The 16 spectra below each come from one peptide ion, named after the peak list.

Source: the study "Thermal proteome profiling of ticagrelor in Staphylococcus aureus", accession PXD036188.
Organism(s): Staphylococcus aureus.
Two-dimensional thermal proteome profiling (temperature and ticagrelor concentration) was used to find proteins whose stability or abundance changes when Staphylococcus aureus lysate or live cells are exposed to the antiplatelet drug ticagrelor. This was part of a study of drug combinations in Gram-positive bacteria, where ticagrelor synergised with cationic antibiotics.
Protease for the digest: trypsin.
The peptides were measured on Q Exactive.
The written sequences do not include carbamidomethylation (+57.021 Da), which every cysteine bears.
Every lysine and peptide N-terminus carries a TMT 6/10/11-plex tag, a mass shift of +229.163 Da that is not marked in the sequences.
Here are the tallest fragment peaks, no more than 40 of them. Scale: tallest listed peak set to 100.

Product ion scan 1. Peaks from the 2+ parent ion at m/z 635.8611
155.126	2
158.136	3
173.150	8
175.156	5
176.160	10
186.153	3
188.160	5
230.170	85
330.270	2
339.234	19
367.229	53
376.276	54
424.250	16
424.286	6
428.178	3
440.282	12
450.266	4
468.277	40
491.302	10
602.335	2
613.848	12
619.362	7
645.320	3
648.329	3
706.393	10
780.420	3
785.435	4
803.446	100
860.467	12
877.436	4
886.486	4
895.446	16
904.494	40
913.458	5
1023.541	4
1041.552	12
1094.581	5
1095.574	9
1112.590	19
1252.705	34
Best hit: HTPSQDK - 99%
Source protein: GTPase Obg (obg, Q99TK9) | Position in protein: 353-359 | Neutral mass: 1269.708 Da
Labelled peaks:
230.170: tag ion
339.234: a1
367.229: b1
376.276: y1
428.178: int(PSQD)
440.282: a2
450.266: b2-H2O
468.277: b2
491.302: y2
602.335: y3-NH3
619.362: y3
706.393: y4
780.420: b5
785.435: y5-H2O
803.446: y5
877.436: b6-H2O
886.486: y6-H2O
895.446: b6
904.494: y6

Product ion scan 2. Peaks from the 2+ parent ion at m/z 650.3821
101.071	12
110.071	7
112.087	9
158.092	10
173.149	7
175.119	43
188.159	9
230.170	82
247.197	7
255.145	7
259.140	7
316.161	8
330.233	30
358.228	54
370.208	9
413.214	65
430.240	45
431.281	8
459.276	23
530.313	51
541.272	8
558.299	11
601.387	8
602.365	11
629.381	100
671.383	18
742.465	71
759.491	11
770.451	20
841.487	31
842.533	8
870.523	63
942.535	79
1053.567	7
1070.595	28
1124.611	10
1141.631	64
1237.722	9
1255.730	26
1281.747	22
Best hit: QTAVIQPGTR - 99%
Neutral mass: 1298.750 Da
Labelled peaks:
101.071: Imm-Q
112.087: Imm-R-NH3
158.092: y1-NH3
175.119: y1
230.170: tag ion
259.140: y2-NH3
316.161: y3-NH3
330.233: a1
358.228: b1
413.214: y4-NH3
430.240: y4
431.281: a2
459.276: b2
530.313: b3
541.272: y5-NH3
558.299: y5
601.387: a4
629.381: b4
671.383: y6
742.465: b5
770.451: y7
841.487: y8
842.533: a6
870.523: b6
942.535: y9

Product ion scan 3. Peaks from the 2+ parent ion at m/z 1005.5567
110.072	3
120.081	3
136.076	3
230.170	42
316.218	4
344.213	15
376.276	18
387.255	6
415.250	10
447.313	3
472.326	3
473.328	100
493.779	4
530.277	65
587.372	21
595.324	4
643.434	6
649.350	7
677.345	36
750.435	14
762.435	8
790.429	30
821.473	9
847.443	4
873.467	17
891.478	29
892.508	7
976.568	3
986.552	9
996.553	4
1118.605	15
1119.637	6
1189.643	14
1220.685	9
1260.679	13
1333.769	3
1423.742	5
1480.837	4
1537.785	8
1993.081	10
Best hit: NADFITINAAYNPK - 99%
Source protein: Putative 2-hydroxyacid dehydrogenase SAV2305 (SAV2305, Q99RW8) | Position in protein: 199-212 | Neutral mass: 2009.099 Da
Labelled peaks:
120.081: Imm-F
136.076: Imm-Y
230.170: tag ion
316.218: a1
344.213: b1
376.276: y1
387.255: a2
415.250: b2
473.328: y2
530.277: b3
587.372: y3
649.350: a4
677.345: b4
750.435: y4
762.435: a5
790.429: b5
821.473: y5
873.467: b6-H2O
891.478: b6
892.508: y6
986.552: b7-H2O
996.553: parent-H2O 2+
1118.605: b8
1119.637: y8
1189.643: b9
1220.685: y9
1260.679: b10
1333.769: y10
1423.742: b11
1480.837: y11
1537.785: b12

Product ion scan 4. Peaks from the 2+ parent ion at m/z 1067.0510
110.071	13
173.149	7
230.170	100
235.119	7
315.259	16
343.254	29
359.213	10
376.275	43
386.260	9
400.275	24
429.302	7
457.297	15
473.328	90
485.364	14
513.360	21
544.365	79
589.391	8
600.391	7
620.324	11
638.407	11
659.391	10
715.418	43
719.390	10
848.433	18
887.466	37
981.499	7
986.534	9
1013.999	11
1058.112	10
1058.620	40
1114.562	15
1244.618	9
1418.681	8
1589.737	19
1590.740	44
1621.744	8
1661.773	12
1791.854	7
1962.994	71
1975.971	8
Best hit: LGISDGDVEETEDAPK - 99%
Neutral mass: 2132.087 Da
Labelled peaks:
230.170: tag ion
315.259: a1
343.254: b1
376.275: y1
400.275: b2
473.328: y2
485.364: a3
513.360: b3
544.365: y3
600.391: b4
659.391: y4
715.418: b5
887.466: b7
986.534: b8
1244.618: b10
1418.681: y11
1589.737: b13

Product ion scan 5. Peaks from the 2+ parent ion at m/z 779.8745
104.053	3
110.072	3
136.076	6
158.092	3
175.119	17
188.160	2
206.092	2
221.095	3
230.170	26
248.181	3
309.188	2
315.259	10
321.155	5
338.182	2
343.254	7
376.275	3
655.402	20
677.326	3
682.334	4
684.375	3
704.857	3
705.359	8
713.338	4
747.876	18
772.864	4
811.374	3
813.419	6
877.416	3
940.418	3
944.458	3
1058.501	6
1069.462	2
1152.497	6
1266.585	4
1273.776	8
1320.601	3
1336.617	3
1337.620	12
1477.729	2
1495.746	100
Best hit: LM(ox)EEEMNVYR - 99%
Neutral mass: 1557.734 Da
Labelled peaks:
104.053: Imm-M
136.076: Imm-Y
158.092: y1-NH3
175.119: y1
230.170: tag ion
315.259: a1
321.155: y2-NH3
338.182: y2
343.254: b1
682.334: y5
684.375: b4-CH4SO
747.876: parent-CH4SO 2+
811.374: y6
813.419: b5-CH4SO
877.416: b5
940.418: y7
944.458: b6-CH4SO
1058.501: b7-CH4SO
1069.462: y8
1152.497: y9-CH4SO

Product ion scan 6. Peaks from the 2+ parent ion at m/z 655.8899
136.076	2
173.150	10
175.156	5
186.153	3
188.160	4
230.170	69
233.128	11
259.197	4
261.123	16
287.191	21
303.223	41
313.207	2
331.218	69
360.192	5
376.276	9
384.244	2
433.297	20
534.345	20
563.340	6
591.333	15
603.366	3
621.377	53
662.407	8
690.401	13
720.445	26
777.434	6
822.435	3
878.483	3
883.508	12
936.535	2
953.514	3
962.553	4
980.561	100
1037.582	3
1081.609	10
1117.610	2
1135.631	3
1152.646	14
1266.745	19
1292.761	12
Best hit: TPYVSTGK - 99%
Source protein: Carbamoyl phosphate synthase small chain (carA, P63729) | Position in protein: 163-170 | Neutral mass: 1309.765 Da
Labelled peaks:
136.076: Imm-Y
230.170: tag ion
233.128: int(PY-CO)
261.123: int(PY)
303.223: a1
331.218: b1
360.192: int(PYV)
376.276: y1
433.297: y2
534.345: y3
563.340: a3
591.333: b3
603.366: y4-H2O
621.377: y4
662.407: a4
690.401: b4
720.445: y5
777.434: b5
878.483: b6
883.508: y6
962.553: y7-H2O
980.561: y7

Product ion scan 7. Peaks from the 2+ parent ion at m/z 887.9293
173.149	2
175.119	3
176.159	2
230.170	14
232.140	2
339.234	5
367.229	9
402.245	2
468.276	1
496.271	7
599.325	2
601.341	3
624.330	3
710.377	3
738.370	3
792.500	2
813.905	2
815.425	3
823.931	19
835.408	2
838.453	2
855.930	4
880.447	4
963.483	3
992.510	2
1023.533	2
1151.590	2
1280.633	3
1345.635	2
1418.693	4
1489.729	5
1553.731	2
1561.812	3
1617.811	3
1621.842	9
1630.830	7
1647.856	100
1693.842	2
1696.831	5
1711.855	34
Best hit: HEQNAAM(ox)M(ox)AQGIGR - 90%
Neutral mass: 1773.844 Da
Labelled peaks:
175.119: y1
230.170: tag ion
232.140: y2
339.234: a1
367.229: b1
402.245: y4
468.276: a2
496.271: b2
601.341: y6
624.330: b3
710.377: a4
738.370: b4
855.930: parent-CH4SO 2+
880.447: b6
963.483: b7-CH4SO

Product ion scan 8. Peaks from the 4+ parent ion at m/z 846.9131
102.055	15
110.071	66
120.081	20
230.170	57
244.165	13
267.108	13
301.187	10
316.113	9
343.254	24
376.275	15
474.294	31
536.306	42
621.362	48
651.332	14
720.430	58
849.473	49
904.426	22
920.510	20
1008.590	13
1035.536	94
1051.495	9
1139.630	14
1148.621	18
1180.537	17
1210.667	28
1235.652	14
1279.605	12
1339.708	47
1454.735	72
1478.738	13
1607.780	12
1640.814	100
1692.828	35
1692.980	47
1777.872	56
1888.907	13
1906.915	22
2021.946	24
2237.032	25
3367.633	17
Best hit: LMFVEADLSQDEHWDEAMKDCK - 90%
Neutral mass: 3383.623 Da
Labelled peaks:
102.055: Imm-E
110.071: Imm-H
120.081: Imm-F
230.170: tag ion
267.108: int(EH)
316.113: int(EAD)
343.254: b1
376.275: y1
474.294: b2
536.306: y2
621.362: b3
651.332: y3
720.430: b4
849.473: b5
920.510: b6
1008.590: y4
1035.536: b7
1139.630: y5
1148.621: b8
1210.667: y6
1235.652: b9
1339.708: y7
1454.735: y8
1478.738: b11
1607.780: b12
1640.814: y9
1692.828: parent 2+
1777.872: y10
1888.907: y11-H2O
1906.915: y11
2021.946: y12
2237.032: y14

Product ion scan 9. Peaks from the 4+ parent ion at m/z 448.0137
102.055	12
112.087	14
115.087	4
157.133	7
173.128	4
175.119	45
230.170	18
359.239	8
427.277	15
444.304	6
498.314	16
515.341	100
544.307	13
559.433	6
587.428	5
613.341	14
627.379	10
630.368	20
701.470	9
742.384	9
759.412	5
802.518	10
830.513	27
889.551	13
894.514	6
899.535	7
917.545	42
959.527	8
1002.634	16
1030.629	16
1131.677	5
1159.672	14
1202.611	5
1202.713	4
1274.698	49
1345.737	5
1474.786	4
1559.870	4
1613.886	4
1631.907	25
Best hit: KNESLEDALRR - 99%
Source protein: Small ribosomal subunit protein bS21 (rpsU, P66520) | Position in protein: 8-18 | Neutral mass: 1788.026 Da
Labelled peaks:
102.055: Imm-E
112.087: Imm-R-NH3
175.119: y1
230.170: tag ion
427.277: y3-NH3
444.304: y3
498.314: y4-NH3
515.341: y4
559.433: a1
587.428: b1
613.341: y5-NH3
630.368: y5
701.470: b2
742.384: y6-NH3
759.412: y6
802.518: a3
830.513: b3
889.551: a4
899.535: b4-H2O
917.545: b4
959.527: y8
1002.634: a5
1030.629: b5
1131.677: a6
1159.672: b6
1202.611: y10
1274.698: b7
1345.737: b8

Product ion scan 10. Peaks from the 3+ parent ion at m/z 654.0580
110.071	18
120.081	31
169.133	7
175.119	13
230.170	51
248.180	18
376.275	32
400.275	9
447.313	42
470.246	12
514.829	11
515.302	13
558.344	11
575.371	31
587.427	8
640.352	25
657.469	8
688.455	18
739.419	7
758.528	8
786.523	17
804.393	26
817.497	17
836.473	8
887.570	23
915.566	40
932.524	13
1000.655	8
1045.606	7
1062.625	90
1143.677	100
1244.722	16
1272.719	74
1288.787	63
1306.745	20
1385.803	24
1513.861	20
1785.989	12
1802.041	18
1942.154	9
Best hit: KAQELDELQAK - 99%
Source protein: Glutamyl-tRNA(Gln) amidotransferase subunit A (gatA, Q9RF07) | Position in protein: 54-64 | Neutral mass: 1959.152 Da
Labelled peaks:
230.170: tag ion
376.275: y1
447.313: y2
514.829: b5 2+
558.344: y3-NH3
575.371: y3
587.427: b1
688.455: y4
758.528: a3
786.523: b3
817.497: y5
887.570: a4
915.566: b4
932.524: y6
1045.606: y7
1143.677: b6
1244.722: a7
1272.719: b7
1385.803: b8
1513.861: b9

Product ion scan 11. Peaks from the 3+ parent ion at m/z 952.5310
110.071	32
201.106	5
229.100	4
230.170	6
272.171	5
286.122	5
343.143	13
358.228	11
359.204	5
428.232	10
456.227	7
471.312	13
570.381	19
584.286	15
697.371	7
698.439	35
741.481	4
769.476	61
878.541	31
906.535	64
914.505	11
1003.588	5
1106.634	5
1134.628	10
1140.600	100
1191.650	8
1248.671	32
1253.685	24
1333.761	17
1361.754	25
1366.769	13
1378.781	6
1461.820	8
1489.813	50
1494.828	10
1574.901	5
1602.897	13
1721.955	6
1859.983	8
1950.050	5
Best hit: QIVQAHPMGGIQIIPETNQVISPR - 99%
Neutral mass: 2854.571 Da
Labelled peaks:
110.071: Imm-H
201.106: int(PM-CO)
229.100: int(PM)
230.170: tag ion
272.171: y2
286.122: int(PMG)
343.143: int(PMGG)
358.228: b1
359.204: y3
456.227: int(PMGGI)
471.312: b2
570.381: b3
584.286: int(PMGGIQ)
698.439: b4
741.481: a5
769.476: b5
878.541: a6
906.535: b6
914.505: y8
1003.588: b7
1106.634: a8
1134.628: b8
1140.600: y10
1191.650: b9
1248.671: b10
1253.685: y11
1333.761: a11
1361.754: b11
1366.769: y12
1461.820: a12
1489.813: b12
1494.828: y13
1574.901: a13
1602.897: b13
1721.955: y16
1950.050: y18

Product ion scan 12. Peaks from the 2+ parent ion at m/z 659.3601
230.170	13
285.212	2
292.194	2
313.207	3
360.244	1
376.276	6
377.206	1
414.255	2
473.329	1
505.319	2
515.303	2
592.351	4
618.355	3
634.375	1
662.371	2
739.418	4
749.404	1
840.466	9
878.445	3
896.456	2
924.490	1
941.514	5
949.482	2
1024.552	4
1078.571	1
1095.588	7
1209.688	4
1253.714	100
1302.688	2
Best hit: M(ox)TTFSEK - 99%
Source protein: Probable succinyl-diaminopimelate desuccinylase (dapE, Q931I4) | Position in protein: 1-7 | Neutral mass: 1316.706 Da
Labelled peaks:
230.170: tag ion
376.276: y1
377.206: b1
414.255: b2-CH4SO
505.319: y2
515.303: b3-CH4SO
592.351: y3
662.371: b4-CH4SO
739.418: y4
749.404: b5-CH4SO
840.466: y5
878.445: b6-CH4SO
924.490: y6-NH3
941.514: y6

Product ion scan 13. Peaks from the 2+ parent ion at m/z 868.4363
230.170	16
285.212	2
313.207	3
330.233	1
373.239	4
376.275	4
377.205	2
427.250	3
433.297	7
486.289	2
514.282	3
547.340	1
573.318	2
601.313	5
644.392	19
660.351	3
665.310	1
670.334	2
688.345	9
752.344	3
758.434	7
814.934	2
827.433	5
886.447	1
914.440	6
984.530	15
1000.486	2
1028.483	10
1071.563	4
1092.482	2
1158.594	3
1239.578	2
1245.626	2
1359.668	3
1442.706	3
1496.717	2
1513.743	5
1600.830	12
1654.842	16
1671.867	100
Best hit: M(ox)NSSSPENPNGK - 99%
Neutral mass: 1734.858 Da
Labelled peaks:
230.170: tag ion
376.275: y1
377.205: b1
427.250: b2-CH4SO
433.297: y2
514.282: b3-CH4SO
547.340: y3
601.313: b4-CH4SO
644.392: y4
665.310: b4
688.345: b5-CH4SO
752.344: b5
758.434: y5
914.440: b7-CH4SO
984.530: y7
1028.483: b8-CH4SO
1071.563: y8
1092.482: b8
1158.594: y9
1239.578: b10-CH4SO
1245.626: y10
1359.668: y11

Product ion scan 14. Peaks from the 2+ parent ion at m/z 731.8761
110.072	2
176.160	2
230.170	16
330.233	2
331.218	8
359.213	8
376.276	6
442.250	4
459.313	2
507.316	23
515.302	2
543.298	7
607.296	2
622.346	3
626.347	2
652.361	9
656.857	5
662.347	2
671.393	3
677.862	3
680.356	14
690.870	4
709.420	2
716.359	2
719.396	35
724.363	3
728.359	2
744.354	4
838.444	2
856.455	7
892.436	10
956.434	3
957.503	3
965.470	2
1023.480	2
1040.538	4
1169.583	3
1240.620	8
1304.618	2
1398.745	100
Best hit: EM(ox)THPDMK - 99%
Neutral mass: 1461.738 Da
Labelled peaks:
110.072: Imm-H
230.170: tag ion
331.218: a1
359.213: b1
376.276: y1
442.250: b2-CH4SO
507.316: y2
543.298: b3-CH4SO
607.296: b3
622.346: y3
680.356: b4-CH4SO
716.359: a4
719.396: y4
744.354: b4
838.444: y5-H2O
856.455: y5
892.436: b6-CH4SO
956.434: b6
957.503: y6
1023.480: b7-CH4SO
1040.538: y7-CH4SO

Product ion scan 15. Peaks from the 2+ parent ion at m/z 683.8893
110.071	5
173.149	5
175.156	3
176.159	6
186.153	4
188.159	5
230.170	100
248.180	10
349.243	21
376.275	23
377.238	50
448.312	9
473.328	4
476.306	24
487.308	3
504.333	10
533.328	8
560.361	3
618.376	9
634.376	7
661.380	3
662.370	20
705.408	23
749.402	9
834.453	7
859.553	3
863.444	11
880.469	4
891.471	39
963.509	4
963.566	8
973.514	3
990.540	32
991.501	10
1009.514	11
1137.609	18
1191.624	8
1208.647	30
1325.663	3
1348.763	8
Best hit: FVGESNQK - 99%
Source protein: GTP cyclohydrolase 1 type 2 homolog (SAV1559, P67272) | Position in protein: 268-275 | Neutral mass: 1365.764 Da
Labelled peaks:
230.170: tag ion
349.243: a1
376.275: y1
377.238: b1
448.312: a2
476.306: b2
487.308: y2-NH3
504.333: y2
533.328: b3
618.376: y3
634.376: a4
662.370: b4
705.408: y4
749.402: b5
834.453: y5
863.444: b6
891.471: y6
963.509: a7
973.514: y7-NH3
990.540: y7
991.501: b7

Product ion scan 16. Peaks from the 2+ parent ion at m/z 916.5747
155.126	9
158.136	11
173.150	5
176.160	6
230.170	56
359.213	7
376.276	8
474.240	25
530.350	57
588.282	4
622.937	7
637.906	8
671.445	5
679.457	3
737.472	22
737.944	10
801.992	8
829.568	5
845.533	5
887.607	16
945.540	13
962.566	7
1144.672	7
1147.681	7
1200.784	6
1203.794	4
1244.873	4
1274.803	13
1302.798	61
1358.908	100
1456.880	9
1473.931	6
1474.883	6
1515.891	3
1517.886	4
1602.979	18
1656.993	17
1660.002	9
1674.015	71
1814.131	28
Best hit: EDNKKPGK - 99%
Neutral mass: 1831.135 Da
Labelled peaks:
230.170: tag ion
359.213: b1
376.276: y1
474.240: b2
530.350: y3
588.282: b3
622.937: y5 2+
671.445: y6-NH3 2+
737.472: y7 2+
829.568: int(NKK)
887.607: y4
945.540: b4
1244.873: y5
1274.803: a5
1302.798: b5
1358.908: y6
1456.880: b7
1473.931: y7